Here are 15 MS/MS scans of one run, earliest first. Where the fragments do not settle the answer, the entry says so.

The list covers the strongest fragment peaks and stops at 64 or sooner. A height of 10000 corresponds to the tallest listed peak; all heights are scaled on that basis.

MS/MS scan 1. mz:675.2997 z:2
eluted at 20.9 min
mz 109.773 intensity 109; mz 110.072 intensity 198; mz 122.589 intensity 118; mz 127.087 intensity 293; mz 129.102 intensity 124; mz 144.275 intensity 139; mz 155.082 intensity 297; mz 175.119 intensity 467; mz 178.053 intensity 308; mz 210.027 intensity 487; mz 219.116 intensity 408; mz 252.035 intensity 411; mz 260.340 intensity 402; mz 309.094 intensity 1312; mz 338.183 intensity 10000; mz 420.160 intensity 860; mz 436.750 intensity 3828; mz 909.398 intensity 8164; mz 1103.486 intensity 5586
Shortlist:
  M(ox)VGHNLDNDYR | strong
Chemical formula: C55H84N18O20S | Calculated monoisotopic mass: 1348.5830 Da | Mass error: +1.4 ppm | Protein: Conserved secreted protein (CMN_00466, A0AAI8ZGD3) | Stretches of unproven order: M1-V2, G3-H4, N5-D9
Assigned peaks:
m/z 175.119: y1
m/z 338.183: y2
m/z 909.398: y7
m/z 1103.486: y9
m/z 219.116: a2
m/z 110.072: immonium H

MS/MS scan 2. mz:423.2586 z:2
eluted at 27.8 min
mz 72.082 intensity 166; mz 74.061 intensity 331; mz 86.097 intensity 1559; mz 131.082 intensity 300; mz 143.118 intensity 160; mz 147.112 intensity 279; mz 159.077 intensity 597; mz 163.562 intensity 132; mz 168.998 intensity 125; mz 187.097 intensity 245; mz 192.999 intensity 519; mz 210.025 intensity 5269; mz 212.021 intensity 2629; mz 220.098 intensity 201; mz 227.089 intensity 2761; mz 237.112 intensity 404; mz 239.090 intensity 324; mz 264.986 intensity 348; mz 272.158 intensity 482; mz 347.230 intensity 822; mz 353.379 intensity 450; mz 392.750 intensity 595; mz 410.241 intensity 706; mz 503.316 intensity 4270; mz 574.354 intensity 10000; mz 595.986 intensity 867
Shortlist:
  TGIAGVTVK | strong
Chemical formula: C37H68N10O12 | Calculated monoisotopic mass: 844.5018 Da | Mass error: +1.0 ppm | Protein: Branched-chain amino acid ABC transporter,permease component (livH, A0AAI9ELF1) | Stretches of unproven order: T1-G2, G5-V6, T7-V8
Assigned peaks:
m/z 147.112: y1
m/z 347.230: y3
m/z 503.316: y5
m/z 574.354: y6
m/z 159.077: b2
m/z 272.158: b3
m/z 74.061: a1
m/z 131.082: a2
m/z 72.082: immonium V
m/z 86.097: immonium L/I

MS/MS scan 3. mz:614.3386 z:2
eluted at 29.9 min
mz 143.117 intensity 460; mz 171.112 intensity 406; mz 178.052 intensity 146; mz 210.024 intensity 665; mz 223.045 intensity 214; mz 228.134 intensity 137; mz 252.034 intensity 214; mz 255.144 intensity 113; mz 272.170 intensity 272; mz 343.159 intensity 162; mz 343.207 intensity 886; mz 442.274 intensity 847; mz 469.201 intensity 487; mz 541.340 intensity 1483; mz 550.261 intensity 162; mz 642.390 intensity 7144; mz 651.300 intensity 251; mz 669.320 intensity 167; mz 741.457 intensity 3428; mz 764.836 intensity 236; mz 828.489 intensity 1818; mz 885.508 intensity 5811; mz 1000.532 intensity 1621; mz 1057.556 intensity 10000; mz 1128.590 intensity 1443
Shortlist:
  VAGDGSVTVVAPR | very strong
Chemical formula: C52H90N16O18 | Calculated monoisotopic mass: 1226.6619 Da | Mass error: +0.6 ppm | Protein: Conserved secreted protein (CMN_00466, A0AAI8ZGD3) | Stretches of unproven order: P12-R13
Assigned peaks:
m/z 272.170: y2
m/z 343.207: y3
m/z 442.274: y4
m/z 541.340: y5
m/z 642.390: y6
m/z 741.457: y7
m/z 828.489: y8
m/z 885.508: y9
m/z 1000.532: y10
m/z 1057.556: y11
m/z 1128.590: y12
m/z 171.112: b2
m/z 228.134: b3
m/z 343.159: b4
m/z 255.144: y2-NH3
m/z 469.201: b6-H2O
m/z 669.320: b8-H2O
m/z 143.117: a2

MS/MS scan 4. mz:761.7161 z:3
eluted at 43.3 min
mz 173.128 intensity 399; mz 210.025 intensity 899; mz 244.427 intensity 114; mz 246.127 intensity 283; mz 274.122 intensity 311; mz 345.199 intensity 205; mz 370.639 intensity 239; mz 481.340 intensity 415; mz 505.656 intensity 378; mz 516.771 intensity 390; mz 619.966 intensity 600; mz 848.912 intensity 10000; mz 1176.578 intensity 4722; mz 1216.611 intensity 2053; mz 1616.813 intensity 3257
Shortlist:
  TVC(cam)LIPQSAHGTNAASAGLAGMR | weak
Assigned peaks:
m/z 1176.578: y13
m/z 848.912: y18++
m/z 173.128: a2
m/z 246.127: C(cam)L-CO internal
m/z 274.122: C(cam)L internal

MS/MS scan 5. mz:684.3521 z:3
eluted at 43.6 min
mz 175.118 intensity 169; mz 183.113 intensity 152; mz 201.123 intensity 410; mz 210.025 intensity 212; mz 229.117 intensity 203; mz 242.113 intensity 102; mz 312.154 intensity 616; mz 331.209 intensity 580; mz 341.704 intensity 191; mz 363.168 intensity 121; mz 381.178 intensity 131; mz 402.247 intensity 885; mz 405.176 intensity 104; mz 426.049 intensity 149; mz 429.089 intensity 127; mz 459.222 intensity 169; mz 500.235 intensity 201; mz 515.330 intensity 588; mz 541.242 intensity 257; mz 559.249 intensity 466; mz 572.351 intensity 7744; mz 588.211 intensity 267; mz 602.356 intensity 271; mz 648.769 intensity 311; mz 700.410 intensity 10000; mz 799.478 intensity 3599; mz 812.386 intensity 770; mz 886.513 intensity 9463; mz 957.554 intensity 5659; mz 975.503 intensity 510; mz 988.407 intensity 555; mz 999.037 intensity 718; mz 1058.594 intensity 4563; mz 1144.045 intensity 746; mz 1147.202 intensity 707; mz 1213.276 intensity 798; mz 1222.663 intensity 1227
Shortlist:
  EVTSTGPGTYTASVQGLAGVR | very strong
Chemical formula: C87H143N25O32 | Calculated monoisotopic mass: 2050.0331 Da | Mass error: +0.7 ppm | Protein: Secreted serine protease, peptidase family S8A (sbtB, A0AAI8ZK50) | Stretches of unproven order: E1-V2, T3-Y10, G19-V20
Assigned peaks:
m/z 175.118: y1
m/z 331.209: y3
m/z 402.247: y4
m/z 515.330: y5
m/z 572.351: y6
m/z 700.410: y7
m/z 799.478: y8
m/z 886.513: y9
m/z 957.554: y10
m/z 1058.594: y11
m/z 229.117: b2
m/z 312.154: b3-H2O
m/z 500.235: b5-H2O
m/z 812.386: b9-H2O
m/z 201.123: a2

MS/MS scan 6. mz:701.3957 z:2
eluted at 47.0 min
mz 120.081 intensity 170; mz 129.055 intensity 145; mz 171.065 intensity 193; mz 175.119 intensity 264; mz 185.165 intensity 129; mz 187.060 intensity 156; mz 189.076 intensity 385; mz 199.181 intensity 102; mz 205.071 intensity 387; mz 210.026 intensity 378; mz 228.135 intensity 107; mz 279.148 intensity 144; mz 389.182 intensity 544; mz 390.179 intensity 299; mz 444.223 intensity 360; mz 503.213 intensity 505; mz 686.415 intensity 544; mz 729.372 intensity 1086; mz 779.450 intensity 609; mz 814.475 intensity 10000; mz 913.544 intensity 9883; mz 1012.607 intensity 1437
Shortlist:
  FGGQVVGAGEIIVR | strong
Chemical formula: C63H104N18O18 | Calculated monoisotopic mass: 1400.7776 Da | Mass error: -0.5 ppm | Protein: Large ribosomal subunit protein bL27 (rpmA, A0AAI8ZI78) | Stretches of unproven order: F1-Q4, G7-A8, G9-V13
Assigned peaks:
m/z 175.119: y1
m/z 686.415: y6
m/z 814.475: y8
m/z 913.544: y9
m/z 1012.607: y10
m/z 390.179: b4
m/z 228.135: QV internal
m/z 120.081: immonium F

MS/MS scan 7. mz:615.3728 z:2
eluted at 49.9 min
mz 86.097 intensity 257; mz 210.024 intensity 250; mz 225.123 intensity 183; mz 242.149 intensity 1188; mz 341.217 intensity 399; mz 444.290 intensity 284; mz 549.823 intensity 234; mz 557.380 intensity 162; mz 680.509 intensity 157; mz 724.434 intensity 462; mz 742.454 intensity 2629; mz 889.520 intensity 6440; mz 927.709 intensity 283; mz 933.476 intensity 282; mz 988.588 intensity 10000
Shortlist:
  IQVFQGIVIGR | very strong
Chemical formula: C57H96N16O14 | Calculated monoisotopic mass: 1228.7292 Da | Mass error: +1.5 ppm | Protein: Large ribosomal subunit protein bL19 (rplS, A0AAI8ZHX1) | Stretches of unproven order: I1-Q2, Q5-G6, V8-R11
Assigned peaks:
m/z 444.290: y4
m/z 557.380: y5
m/z 742.454: y7
m/z 889.520: y8
m/z 988.588: y9
m/z 242.149: b2
m/z 341.217: b3
m/z 225.123: b2-NH3
m/z 86.097: immonium L/I

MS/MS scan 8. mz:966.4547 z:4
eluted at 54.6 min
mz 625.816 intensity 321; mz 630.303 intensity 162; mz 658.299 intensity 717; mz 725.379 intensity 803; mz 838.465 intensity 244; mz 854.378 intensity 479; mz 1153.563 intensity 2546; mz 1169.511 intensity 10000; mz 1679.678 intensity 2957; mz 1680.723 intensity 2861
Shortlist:
  VPITDAQLEADPYLPPYYHPGQDDEAIQYMQER | weak
Assigned peaks:
m/z 854.378: y6
m/z 725.379: b7
m/z 838.465: b8
m/z 1153.563: b11

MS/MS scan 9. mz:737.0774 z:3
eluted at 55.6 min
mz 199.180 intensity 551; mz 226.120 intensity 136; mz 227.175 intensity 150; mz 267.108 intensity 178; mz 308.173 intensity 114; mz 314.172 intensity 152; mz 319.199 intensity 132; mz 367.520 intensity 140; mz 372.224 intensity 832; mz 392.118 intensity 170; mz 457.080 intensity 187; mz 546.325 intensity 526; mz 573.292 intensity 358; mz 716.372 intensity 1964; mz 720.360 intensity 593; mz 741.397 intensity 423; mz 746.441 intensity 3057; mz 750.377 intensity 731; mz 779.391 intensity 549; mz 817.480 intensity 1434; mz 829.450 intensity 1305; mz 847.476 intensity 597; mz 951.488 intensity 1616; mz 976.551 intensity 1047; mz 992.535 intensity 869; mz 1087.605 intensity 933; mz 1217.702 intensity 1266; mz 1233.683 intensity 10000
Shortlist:
  ILAELAVHEPATFASLVQTAK | strong
Chemical formula: C101H165N25O30 | Calculated monoisotopic mass: 2208.2154 Da | Mass error: -2.3 ppm | Protein: Large ribosomal subunit protein bL20 (rplT, A0AAI9EKU4) | Stretches of unproven order: A3-E9, P10-F13, S15-L16, V17-Q18, T19-K21
Assigned peaks:
m/z 319.199: y3
m/z 546.325: y5
m/z 746.441: y7
m/z 817.480: y8
m/z 1233.683: y12
m/z 227.175: b2
m/z 976.551: b9
m/z 741.397: y14-H2O++
m/z 199.180: a2
m/z 267.108: HE internal
m/z 308.173: AVH internal
m/z 314.172: LAE internal

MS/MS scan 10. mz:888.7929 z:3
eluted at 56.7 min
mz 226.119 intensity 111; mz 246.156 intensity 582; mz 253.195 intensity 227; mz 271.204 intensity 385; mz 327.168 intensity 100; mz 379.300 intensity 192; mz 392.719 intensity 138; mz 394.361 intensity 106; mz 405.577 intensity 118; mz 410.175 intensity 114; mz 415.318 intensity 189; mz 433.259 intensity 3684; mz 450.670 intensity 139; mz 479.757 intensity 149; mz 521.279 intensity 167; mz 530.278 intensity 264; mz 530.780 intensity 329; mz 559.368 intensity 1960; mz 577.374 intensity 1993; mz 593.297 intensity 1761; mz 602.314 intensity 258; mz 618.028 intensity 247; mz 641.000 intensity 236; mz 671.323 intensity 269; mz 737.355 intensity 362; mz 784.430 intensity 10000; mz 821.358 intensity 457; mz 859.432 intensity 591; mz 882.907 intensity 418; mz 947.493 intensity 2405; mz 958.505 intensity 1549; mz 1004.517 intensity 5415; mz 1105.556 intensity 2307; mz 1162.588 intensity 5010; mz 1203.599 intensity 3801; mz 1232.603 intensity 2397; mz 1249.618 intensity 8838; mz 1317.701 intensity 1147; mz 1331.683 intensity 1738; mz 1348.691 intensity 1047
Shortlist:
  APGVNSFSVVTSGLVSGTGYPGAVVDAR | strong
Chemical formula: C117H186N32O39 | Calculated monoisotopic mass: 2663.3555 Da | Mass error: +0.5 ppm | Protein: Hypothetical membrane protein (CMN_02225, A0AAI8ZJI4) | Stretches of unproven order: A1-G3, V4-V9, T11-G13, P21-D26, A27-R28
Assigned peaks:
m/z 246.156: y2
m/z 784.430: y8
m/z 392.719: y8++
m/z 947.493: y9
m/z 1004.517: y10
m/z 1105.556: y11
m/z 1162.588: y12
m/z 1249.618: y13
m/z 1348.691: y14
m/z 226.119: b3
m/z 859.432: b9
m/z 958.505: b10
m/z 1203.599: b13
m/z 1232.603: y13-NH3

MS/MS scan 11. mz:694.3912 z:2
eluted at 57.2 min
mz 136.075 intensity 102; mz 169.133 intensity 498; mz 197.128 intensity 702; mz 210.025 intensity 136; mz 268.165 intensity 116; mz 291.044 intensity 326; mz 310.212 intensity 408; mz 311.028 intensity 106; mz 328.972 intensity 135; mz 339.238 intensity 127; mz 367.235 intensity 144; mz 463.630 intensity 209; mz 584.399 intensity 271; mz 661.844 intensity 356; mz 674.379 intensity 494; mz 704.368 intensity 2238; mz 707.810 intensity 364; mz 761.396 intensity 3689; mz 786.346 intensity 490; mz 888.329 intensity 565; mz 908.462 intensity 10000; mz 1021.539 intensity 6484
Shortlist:
  GIPVIFGPMITSR | strong
Chemical formula: C64H106N16O16S | Calculated monoisotopic mass: 1386.7693 Da | Mass error: -1.1 ppm | Protein: Amidohydrolase (CMN_01530, A0AAI8ZI91) | Stretches of unproven order: G1-P3, P8-R13
Assigned peaks:
m/z 704.368: y6
m/z 761.396: y7
m/z 908.462: y8
m/z 1021.539: y9
m/z 268.165: b3
m/z 367.235: b4
m/z 339.238: a4
m/z 169.133: PV-CO internal
m/z 197.128: PV internal
m/z 310.212: IPV internal

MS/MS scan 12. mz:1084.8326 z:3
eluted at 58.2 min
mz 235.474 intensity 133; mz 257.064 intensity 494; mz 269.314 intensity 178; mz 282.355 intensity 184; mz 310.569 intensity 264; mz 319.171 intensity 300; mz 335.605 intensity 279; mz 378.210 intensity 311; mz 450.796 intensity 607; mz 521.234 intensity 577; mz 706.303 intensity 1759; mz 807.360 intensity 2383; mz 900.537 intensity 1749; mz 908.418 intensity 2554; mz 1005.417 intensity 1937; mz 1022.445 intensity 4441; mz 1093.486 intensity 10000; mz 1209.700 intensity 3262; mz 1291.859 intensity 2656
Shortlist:
  VFTM(ox)VANSFLAEGGDNFTELANTTGQSDSGR | weak
Assigned peaks:
m/z 319.171: y3
m/z 521.234: y5
m/z 706.303: y7
m/z 807.360: y8
m/z 908.418: y9
m/z 1022.445: y10
m/z 1093.486: y11
m/z 1005.417: y10-NH3

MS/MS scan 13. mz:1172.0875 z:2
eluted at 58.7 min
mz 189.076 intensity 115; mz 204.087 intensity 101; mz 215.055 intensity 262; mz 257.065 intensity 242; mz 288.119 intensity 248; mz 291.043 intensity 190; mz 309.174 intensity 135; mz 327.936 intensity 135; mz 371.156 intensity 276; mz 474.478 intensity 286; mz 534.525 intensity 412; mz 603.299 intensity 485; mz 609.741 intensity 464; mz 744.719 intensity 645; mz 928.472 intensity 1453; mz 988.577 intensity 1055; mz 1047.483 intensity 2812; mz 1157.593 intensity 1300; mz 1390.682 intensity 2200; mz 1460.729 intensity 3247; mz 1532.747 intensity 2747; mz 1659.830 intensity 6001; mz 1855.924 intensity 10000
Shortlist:
  TDAVTPVGAAATQIDETVWGNAR | strong
Chemical formula: C100H159N29O36 | Calculated monoisotopic mass: 2342.1503 Da | Mass error: +4.3 ppm | Protein: Extracellular nuclease (CMN_00751, A0AAI9EJP9) | Stretches of unproven order: T1-A3, V4-T5, P6-I14, D15-V18, W19-R23
Assigned peaks:
m/z 603.299: y5
m/z 1047.483: y9
m/z 1855.924: y18
m/z 928.472: y18++
m/z 288.119: b3

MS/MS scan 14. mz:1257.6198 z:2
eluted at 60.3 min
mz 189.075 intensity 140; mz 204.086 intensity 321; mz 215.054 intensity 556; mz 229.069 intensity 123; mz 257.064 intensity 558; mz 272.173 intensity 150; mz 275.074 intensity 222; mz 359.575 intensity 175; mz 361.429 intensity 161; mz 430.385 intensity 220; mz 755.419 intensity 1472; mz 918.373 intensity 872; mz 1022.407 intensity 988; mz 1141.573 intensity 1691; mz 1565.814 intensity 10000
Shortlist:
  MVGTASWTDPVLDSLADANAQVPR | weak
Assigned peaks:
m/z 272.173: y2
m/z 755.419: y7
m/z 1141.573: y11
m/z 1565.814: y15

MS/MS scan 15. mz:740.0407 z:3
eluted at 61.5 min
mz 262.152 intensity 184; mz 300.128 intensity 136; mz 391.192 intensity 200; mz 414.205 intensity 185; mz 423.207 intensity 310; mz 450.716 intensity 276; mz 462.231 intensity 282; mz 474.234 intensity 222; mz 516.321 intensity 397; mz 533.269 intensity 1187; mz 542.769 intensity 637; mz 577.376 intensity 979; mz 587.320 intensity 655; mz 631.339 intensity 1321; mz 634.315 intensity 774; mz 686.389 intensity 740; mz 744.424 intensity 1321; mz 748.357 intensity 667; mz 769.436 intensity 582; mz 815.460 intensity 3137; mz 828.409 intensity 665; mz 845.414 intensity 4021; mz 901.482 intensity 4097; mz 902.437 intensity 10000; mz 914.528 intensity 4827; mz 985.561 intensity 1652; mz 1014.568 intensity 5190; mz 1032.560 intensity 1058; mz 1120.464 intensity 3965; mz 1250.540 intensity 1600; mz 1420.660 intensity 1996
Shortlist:
  SGETEDTTIADLAVALDAGQIK | strong
Chemical formula: C93H156N24O38 | Calculated monoisotopic mass: 2217.1012 Da | Mass error: -0.4 ppm | Protein: Enolase (eno, A0AAI8ZJK3) | Stretches of unproven order: S1-D11, D17-K22
Assigned peaks:
m/z 631.339: y6
m/z 744.424: y7
m/z 815.460: y8
m/z 914.528: y9
m/z 985.561: y10
m/z 1120.464: b11
Probably mixed in: VPGYGVITNIINGQFEC(cam)GMGPNTAAESR (4+, m/z 738.85): y2 262.152, y3 391.192, y4 462.231, b5 474.234, y5 533.269, y6 634.315, b7 686.389, y7 748.357, y8 845.414, b9 901.482, y9 902.437

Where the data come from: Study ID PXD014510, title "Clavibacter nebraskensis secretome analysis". The sample originates from Clavibacter nebraskensis NCPPB 2581. Conditions of this sample: material: bacterial secretome; strain: DOAB232 (weakly aggressive); medium: tomato xylem sap (non-host). Digestion enzyme: trypsin. Instrument used: Q Exactive.